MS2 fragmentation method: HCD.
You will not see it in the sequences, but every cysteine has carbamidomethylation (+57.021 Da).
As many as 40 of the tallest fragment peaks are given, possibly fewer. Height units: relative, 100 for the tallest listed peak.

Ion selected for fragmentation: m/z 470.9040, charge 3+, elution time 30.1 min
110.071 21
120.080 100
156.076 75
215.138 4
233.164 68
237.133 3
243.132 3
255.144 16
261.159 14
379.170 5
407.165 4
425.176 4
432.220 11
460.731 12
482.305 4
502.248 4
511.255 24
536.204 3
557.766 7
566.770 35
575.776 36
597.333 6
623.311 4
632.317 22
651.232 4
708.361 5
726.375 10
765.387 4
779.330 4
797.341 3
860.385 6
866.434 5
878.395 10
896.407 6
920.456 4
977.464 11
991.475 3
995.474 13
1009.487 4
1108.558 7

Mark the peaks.
156.076	y1+ +H
255.144	y2+ +V
482.305	y4+ +KV
597.333	y5+ +D
726.375	y6+ +E
432.220	y7++ +H
920.456	y8+ +G
460.731	y8++
511.255	y9++ +T
575.776	y10++ +E
632.317	y11++ +L
261.159	b2+ +FL
237.133	y2-H2O+
708.361	y6-H2O+
502.248	y9-H2O++
566.770	y10-H2O++
623.311	y11-H2O++
233.164	a2+
215.138	internal LE-CO
243.132	internal LE
425.176	internal ETGH
110.071	imm. H
120.080	imm. F

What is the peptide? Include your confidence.
1. FLETGHEDKVVH - firm